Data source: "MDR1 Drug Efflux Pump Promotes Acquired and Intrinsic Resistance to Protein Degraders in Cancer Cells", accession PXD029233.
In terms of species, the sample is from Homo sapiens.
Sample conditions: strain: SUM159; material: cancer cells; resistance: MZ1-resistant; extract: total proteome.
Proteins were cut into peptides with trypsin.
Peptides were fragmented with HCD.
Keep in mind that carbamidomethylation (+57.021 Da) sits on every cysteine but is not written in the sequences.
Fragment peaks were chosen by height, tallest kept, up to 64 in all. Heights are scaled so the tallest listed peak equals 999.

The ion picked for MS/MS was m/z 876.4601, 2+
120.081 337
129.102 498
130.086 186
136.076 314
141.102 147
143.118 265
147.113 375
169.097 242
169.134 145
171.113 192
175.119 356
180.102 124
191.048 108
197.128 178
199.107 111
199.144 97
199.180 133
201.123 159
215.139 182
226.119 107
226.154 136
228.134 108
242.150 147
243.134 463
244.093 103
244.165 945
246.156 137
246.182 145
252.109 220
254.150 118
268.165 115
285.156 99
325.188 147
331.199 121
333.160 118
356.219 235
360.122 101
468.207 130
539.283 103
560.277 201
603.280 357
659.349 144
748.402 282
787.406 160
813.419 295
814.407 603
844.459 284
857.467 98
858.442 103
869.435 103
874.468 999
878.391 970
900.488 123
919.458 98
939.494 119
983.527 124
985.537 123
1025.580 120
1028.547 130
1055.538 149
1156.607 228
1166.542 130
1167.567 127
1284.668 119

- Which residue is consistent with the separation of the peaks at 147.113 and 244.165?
  Peak-to-peak difference 97.052; matches proline (P), residue mass 97.053.

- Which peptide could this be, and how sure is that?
  APVGPVTM[Oxidation]GLPLPM[Oxidation]DPK (very high)

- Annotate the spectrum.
  129.10 [y1-H2O], 130.09 [y1-NH3], 141.10 [a2], 147.11 [y1], 169.10 [b2], 226.15 [y2-H2O], 244.17 [y2], 254.15 [internal PVG], 268.17 [b3], 325.19 [b4], 360.12 [internal PM[Oxidation]D], 539.28 [y5-CH4SO], 603.28 [y5], 813.42 [y7], 844.46 [precursor-CH4SO^2], 939.49 [b10], 983.53 [y9]

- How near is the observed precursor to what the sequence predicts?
  The m/z calculates to 876.4572, so the error is +3.4 ppm.

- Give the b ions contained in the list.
  b2, b3, b4 and b10.

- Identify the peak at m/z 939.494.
  m/z 939.494 represents b10, namely the first 10 residues (APVGPVTMGL), charge 1+.

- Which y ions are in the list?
  y1, y2, y5, y7 and y9.